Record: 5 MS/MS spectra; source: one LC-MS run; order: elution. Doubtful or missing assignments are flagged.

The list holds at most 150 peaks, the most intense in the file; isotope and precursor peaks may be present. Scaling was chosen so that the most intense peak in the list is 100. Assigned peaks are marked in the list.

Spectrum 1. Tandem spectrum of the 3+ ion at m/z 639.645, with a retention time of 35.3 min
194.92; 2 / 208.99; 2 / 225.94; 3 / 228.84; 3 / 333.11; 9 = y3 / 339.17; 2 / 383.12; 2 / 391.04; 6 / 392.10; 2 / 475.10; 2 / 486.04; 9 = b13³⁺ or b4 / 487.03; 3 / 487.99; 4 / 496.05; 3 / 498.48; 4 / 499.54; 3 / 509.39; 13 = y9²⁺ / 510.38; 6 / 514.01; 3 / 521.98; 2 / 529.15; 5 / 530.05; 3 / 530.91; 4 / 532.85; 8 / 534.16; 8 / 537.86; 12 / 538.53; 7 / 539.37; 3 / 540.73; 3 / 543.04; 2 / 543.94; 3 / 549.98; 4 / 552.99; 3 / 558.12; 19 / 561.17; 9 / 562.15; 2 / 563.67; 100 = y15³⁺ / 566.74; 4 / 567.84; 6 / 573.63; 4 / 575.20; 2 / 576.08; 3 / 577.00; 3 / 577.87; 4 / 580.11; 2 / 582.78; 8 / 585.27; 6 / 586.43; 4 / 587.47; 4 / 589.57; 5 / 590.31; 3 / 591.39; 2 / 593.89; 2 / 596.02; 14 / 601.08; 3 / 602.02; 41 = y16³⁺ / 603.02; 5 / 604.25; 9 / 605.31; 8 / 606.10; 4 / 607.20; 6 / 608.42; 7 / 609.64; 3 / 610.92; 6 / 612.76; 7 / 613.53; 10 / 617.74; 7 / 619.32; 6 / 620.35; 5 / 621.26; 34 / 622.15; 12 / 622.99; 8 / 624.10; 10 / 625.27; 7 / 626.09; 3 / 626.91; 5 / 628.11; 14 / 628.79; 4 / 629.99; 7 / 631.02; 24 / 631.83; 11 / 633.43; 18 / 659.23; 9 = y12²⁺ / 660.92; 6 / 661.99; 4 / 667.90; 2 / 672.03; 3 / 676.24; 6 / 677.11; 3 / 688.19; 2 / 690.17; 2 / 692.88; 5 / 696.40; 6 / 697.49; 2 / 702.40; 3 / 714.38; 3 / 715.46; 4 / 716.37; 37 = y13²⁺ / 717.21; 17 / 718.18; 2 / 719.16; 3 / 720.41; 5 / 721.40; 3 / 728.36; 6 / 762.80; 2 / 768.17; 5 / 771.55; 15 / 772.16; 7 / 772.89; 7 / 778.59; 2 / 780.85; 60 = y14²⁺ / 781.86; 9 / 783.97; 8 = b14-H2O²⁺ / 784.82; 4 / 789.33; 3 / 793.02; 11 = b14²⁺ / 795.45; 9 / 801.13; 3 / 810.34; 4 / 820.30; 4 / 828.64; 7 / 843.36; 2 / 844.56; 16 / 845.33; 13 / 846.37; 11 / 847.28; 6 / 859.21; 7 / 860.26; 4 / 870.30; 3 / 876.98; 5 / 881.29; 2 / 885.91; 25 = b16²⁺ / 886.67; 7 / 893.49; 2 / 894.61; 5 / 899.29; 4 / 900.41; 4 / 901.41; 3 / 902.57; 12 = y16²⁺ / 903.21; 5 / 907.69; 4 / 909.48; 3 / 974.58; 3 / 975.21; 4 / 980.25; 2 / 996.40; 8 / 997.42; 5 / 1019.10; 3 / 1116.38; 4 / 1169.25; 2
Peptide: LDKEN(+0.98)AIDRAEQAEADK
Chance of being right: 0.70
Other possibilities: LDKENAIDRAEQ(+0.98)AEADK 0.10; LDKENALDRAEQ(+0.98)AEADK 0.10

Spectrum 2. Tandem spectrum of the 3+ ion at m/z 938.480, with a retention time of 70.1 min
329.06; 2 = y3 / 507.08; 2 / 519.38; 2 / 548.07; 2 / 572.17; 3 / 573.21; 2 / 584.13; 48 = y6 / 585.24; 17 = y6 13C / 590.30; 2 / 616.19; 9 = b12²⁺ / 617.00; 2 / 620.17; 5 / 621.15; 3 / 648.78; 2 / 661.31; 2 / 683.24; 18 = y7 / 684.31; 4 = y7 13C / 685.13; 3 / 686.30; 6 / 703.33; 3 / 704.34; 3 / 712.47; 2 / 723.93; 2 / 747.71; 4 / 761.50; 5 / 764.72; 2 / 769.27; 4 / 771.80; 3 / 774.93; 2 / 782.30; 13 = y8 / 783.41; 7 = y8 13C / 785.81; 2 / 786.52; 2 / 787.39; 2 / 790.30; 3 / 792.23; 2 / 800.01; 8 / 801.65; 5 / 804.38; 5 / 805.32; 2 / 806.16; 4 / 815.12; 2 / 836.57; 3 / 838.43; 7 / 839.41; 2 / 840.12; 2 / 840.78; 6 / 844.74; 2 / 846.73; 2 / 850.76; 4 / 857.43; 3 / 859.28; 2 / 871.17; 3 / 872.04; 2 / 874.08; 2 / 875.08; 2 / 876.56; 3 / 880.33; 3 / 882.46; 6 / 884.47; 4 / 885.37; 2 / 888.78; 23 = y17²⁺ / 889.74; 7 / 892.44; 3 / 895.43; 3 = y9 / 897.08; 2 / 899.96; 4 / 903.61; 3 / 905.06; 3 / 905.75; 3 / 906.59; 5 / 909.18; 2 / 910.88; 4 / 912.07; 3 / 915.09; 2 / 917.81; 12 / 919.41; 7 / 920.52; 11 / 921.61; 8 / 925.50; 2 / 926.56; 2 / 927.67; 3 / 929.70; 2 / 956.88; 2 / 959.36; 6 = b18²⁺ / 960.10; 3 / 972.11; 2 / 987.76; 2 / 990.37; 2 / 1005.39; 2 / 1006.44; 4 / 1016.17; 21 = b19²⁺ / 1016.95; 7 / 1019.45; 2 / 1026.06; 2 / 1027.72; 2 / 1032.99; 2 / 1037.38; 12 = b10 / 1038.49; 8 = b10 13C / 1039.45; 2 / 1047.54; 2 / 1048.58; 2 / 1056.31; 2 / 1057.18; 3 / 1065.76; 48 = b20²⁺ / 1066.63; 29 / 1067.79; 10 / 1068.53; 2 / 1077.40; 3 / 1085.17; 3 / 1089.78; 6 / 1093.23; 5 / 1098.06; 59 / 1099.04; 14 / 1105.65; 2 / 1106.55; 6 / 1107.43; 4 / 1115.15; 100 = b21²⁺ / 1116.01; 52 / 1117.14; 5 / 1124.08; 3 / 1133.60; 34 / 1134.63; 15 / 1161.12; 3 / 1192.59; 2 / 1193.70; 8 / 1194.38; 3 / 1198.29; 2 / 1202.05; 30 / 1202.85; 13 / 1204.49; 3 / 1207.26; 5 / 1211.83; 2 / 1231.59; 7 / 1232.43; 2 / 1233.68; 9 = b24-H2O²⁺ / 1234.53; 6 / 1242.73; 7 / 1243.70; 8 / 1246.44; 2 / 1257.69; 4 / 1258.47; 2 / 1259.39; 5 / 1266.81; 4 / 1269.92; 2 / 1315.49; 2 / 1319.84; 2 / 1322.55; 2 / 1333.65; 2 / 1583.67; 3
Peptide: HGLSDPSEITPPIQAQDMIVVPSAPGR with an M+1 precursor
Chance of being right: 0.65
Other possibilities: something unlisted 0.35

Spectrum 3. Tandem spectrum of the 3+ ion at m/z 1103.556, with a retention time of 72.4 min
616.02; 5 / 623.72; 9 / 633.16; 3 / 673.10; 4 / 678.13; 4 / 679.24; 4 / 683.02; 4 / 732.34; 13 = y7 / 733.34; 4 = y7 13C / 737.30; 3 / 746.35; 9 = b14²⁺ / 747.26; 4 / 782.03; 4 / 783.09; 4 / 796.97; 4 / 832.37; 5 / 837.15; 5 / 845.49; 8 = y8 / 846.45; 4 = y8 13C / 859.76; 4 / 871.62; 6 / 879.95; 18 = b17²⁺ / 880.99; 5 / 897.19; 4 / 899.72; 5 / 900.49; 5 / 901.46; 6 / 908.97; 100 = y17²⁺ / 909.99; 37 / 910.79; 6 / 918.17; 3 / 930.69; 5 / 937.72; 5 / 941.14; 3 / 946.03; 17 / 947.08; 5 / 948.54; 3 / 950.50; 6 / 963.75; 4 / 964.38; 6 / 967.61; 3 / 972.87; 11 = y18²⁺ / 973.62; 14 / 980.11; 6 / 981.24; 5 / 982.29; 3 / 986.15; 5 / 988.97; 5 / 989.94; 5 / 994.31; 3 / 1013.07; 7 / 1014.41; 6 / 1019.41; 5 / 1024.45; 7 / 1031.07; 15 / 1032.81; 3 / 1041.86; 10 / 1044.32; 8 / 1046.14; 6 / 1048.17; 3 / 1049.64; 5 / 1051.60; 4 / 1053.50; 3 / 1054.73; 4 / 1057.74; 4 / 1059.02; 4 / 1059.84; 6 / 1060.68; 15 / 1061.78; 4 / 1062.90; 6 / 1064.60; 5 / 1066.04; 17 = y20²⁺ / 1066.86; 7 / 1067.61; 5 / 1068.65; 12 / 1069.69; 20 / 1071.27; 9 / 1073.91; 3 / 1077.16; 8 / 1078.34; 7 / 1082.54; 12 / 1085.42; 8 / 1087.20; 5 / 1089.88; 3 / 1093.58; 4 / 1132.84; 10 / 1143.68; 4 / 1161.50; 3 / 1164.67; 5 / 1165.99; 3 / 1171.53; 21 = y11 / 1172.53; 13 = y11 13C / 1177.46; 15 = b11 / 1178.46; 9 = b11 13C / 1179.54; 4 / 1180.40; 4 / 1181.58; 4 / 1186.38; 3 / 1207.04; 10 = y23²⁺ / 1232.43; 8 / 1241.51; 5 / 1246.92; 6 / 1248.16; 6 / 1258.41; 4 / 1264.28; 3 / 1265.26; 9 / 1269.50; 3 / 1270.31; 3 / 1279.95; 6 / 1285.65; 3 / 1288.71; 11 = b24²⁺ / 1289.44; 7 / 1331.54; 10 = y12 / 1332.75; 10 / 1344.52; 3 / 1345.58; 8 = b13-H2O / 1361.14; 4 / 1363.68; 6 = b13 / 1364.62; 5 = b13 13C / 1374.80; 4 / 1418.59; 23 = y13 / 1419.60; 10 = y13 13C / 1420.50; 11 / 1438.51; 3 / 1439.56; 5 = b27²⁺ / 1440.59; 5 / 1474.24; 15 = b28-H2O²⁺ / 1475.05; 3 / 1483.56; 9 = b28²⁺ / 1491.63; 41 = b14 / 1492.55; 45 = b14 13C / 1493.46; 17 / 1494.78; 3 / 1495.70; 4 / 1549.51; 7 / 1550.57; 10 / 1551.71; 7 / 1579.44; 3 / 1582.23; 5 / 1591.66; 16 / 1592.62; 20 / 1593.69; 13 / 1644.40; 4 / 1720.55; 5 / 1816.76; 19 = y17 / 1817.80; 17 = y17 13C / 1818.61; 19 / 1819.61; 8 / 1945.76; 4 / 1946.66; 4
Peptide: AFPSHLENPLASVQPGLMSC(+57.02)PQTLSNTSPVK with an M+1 precursor
Chance of being right: 0.90
Other possibilities: -

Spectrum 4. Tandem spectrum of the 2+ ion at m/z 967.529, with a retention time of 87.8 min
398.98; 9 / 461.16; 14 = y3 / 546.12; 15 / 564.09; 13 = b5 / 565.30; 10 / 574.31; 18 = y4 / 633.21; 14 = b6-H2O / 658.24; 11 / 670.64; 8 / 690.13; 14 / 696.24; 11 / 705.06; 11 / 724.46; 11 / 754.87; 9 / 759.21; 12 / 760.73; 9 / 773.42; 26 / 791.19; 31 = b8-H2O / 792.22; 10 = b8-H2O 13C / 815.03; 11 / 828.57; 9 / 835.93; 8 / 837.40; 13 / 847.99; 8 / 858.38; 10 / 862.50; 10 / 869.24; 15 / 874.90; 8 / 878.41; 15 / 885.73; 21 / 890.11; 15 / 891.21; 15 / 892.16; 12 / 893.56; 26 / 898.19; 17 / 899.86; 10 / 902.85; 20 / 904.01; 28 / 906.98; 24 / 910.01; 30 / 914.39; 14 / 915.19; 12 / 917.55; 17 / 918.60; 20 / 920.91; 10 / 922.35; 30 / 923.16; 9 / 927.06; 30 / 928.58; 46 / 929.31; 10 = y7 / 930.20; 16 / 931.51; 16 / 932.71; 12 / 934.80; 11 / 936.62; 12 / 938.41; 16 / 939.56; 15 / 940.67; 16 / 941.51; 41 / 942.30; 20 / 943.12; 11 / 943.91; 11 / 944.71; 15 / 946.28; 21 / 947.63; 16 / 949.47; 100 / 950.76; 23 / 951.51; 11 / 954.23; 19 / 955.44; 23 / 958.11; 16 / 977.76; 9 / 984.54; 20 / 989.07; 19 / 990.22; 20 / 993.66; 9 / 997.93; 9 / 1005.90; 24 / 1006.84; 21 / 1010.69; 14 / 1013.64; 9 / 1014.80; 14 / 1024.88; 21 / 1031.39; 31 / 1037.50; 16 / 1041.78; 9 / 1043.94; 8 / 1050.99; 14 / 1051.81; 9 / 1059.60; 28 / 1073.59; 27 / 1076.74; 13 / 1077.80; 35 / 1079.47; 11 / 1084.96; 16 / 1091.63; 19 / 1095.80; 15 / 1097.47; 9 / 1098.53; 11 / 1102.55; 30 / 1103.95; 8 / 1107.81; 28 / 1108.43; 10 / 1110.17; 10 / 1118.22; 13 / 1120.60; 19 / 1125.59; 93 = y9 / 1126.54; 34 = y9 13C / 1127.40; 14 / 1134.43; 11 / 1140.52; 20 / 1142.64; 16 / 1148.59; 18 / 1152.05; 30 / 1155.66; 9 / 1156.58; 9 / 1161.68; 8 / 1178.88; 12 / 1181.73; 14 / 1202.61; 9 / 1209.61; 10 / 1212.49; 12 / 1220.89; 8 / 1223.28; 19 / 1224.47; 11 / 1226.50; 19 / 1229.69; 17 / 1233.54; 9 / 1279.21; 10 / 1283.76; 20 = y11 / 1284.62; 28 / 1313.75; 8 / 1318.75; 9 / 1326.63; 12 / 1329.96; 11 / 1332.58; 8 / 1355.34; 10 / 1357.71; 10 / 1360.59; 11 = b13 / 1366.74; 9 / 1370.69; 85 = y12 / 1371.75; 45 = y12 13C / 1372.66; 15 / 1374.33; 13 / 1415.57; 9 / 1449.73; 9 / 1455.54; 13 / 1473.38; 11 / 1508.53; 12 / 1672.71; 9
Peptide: FLCTVSGTPVIEIIWQK
Chance of being right: 0.99
Other possibilities: -

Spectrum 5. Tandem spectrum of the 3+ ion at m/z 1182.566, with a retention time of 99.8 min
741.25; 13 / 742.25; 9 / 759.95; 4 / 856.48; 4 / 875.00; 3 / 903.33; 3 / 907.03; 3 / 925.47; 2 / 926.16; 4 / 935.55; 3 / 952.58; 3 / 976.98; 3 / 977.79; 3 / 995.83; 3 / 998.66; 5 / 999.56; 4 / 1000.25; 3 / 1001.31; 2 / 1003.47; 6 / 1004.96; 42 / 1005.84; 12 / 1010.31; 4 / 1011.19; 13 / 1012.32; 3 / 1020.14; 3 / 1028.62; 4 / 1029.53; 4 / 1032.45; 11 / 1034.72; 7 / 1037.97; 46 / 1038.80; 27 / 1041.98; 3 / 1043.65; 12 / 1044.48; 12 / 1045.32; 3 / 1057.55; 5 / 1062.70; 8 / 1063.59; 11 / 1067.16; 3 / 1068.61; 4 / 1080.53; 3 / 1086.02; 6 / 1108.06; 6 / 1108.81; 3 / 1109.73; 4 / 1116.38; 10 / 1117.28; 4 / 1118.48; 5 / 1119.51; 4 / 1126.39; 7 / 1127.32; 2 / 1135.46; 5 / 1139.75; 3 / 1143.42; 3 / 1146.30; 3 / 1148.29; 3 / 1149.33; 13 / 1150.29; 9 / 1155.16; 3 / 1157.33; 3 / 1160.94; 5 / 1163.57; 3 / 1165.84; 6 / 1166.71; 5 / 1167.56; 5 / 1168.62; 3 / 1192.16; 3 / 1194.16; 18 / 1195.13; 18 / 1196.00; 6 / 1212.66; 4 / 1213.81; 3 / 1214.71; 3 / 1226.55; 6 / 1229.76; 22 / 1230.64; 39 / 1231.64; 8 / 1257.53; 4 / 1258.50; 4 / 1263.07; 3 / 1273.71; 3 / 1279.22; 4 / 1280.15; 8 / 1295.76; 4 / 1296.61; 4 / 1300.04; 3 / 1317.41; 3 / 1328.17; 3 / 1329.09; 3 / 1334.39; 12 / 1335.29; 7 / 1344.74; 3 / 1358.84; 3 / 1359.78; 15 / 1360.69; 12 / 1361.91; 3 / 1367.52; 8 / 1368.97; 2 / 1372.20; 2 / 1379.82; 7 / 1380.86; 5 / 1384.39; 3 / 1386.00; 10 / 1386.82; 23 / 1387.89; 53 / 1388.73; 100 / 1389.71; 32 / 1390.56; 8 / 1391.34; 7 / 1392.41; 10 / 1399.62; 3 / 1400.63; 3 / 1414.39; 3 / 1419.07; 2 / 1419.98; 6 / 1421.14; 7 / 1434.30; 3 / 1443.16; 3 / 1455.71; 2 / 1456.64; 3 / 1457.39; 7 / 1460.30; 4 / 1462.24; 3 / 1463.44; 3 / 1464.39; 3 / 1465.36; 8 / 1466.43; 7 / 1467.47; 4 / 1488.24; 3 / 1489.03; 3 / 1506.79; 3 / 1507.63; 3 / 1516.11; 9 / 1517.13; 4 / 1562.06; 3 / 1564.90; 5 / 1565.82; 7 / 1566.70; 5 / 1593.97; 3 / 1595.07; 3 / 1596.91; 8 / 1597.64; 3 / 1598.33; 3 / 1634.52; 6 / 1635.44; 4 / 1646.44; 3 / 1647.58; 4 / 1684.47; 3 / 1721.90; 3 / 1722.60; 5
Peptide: no confident match

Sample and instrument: The digesting enzyme was trypsin. Ion dissociation was performed by CID. Expect fragment mass errors of up to 0.5 m/z.